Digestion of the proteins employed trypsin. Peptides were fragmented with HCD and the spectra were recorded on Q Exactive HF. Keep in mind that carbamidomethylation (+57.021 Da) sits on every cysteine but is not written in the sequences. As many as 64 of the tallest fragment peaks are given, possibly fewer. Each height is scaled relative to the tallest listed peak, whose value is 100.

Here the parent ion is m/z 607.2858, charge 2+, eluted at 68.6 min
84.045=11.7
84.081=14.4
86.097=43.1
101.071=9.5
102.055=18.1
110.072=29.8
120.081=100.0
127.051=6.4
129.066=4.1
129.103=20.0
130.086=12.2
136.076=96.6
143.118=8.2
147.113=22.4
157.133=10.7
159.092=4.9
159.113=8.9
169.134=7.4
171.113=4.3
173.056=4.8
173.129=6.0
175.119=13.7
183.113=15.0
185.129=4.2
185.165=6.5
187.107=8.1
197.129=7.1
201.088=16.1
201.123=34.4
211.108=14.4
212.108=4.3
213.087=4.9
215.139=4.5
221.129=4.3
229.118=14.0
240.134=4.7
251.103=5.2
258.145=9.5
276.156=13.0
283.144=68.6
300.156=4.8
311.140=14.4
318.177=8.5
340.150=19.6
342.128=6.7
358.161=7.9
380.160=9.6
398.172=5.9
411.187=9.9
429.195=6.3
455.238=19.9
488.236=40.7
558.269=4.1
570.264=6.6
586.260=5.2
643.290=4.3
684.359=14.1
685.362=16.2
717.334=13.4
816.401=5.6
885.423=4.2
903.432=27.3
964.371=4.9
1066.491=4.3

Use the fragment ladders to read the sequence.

Precursor m/z = 607.2858, charge = 2+, neutral mass = 1212.557 Da.

Starting from water plus a proton (19.018), the y series reads from the C-terminus:
y1 147.113: +128.095 = K
y3 318.177: +171.064 = possibly G + N (order not shown)
y4 455.238: +137.061 = H
y5 570.264: +115.026 = D
y6 717.334: +147.070 = F
y7 816.401: +99.067 = V
y8 903.432: +87.031 = S
y9 1066.491: +163.059 = Y
From the last y ion to the whole peptide (MH+): 147.07 = F

b series, read from the N-terminus, beginning at a proton (1.007):
b2 311.140: +310.133 = possibly F + Y (order not shown)
b3 398.172: +87.032 = S

Partial sequence: FYSVFDH{171.064}K.

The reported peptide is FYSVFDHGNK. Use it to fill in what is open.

GN weighs 171.064, for the gap of 171.064.
Peptide mass: 1212.556 Da (calculated).

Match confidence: 0.99
Assignments: 147.113 (y1), 318.177 (y3), 455.238 (y4), 570.264 (y5), 717.334 (y6), 816.401 (y7), 903.432 (y8), 1066.491 (y9), 311.140 (b2), 398.172 (b3), 129.103 (y1-H2O), 130.086 (y1-NH3), 885.423 (y8-H2O), 380.160 (b3-H2O), 283.144 (a2), 159.113 (internal SV-CO), 187.107 (internal SV), 251.103 (internal YS), 84.081 (Imm-K-NH3), 110.072 (Imm-H), 120.081 (Imm-F), 136.076 (Imm-Y)
Likely also present: EVEAVPVPDEK, charge 2, m/z 606.31; its peaks: 229.118 (b2), 276.156 (y2), 358.161 (b3), 429.195 (b4), 488.236 (y4), 684.359 (y6)